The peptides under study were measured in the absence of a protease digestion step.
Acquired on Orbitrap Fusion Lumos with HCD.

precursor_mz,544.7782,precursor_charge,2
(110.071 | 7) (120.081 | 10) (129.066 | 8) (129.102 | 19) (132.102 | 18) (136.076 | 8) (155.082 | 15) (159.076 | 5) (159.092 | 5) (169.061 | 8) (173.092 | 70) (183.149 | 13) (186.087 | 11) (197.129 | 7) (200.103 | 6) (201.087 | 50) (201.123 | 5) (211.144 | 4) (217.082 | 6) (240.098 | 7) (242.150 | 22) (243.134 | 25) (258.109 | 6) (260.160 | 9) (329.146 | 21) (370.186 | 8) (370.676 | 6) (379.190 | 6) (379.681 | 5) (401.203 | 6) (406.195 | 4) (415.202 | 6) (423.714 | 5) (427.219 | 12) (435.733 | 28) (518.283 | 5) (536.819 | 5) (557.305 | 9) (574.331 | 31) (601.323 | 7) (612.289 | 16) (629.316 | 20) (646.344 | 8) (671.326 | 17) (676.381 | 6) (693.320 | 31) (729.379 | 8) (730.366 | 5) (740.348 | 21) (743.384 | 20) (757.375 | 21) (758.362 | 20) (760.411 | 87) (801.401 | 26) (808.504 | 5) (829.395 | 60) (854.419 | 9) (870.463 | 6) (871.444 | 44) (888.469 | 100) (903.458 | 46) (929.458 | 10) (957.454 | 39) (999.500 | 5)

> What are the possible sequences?
AEQWRSAQL, very high

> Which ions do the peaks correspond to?
132.102 → y1 +L
260.160 → y2 +Q
574.331 → y5 +RSA
760.411 → y6 +W
888.469 → y7 +Q
201.087 → b2 +AE
329.146 → b3 +Q
671.326 → b5 +WR
758.362 → b6 +S
379.681 → b6^2
829.395 → b7 +A
415.202 → b7^2
957.454 → b8 +Q
242.150 → y2-H2O
243.134 → y2-NH3
401.203 → y4-NH3
557.305 → y5-NH3
743.384 → y6-NH3
870.463 → y7-H2O
871.444 → y7-NH3
435.733 → y7-H2O^2
999.500 → y8-H2O
740.348 → b6-H2O
370.676 → b6-H2O^2
406.195 → b7-H2O^2
173.092 → a2
730.366 → a6
801.401 → a7
929.458 → a8
159.076 → int SA
200.103 → int AQ
240.098 → int EQ-H2O
258.109 → int EQ
159.092 → W immonium